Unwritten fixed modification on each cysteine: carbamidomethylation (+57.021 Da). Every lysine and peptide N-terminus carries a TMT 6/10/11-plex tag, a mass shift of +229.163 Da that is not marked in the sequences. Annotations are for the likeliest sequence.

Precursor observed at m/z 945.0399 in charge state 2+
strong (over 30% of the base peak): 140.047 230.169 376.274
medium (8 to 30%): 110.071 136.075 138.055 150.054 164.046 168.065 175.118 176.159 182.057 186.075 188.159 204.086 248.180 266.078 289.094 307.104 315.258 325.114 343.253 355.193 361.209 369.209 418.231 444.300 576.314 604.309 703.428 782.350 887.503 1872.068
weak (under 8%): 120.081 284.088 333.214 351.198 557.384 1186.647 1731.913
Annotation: 376.274: y1, 703.428: y5, 343.253: b1, 444.300: b2, 557.384: b3, 887.503: b6, 1186.647: b9, 315.258: a1, 230.169: cleaved tag
Possible identities: {"LTLSENIADNGGVK": 0.90}
Formula: C76[13C]8H143N19[15N]2O27 | Monoisotopic mass: 1888.0671 Da | Bonds covered: 6 of 13 | Organism: Nematostella vectensis | Observed mass: 1888.065 Da | Order not shown by the fragments: S4-N6, I7-D9, N10-V13

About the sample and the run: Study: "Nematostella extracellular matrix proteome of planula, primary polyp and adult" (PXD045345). Species: Nematostella vectensis. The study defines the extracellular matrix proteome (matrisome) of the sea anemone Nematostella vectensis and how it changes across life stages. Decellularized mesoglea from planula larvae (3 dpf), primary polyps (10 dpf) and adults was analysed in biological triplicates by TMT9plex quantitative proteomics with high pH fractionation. Sample details: material: decellularized mesoglea (extracellular matrix). Proteins were digested with trypsin. Spectrometer: Q Exactive.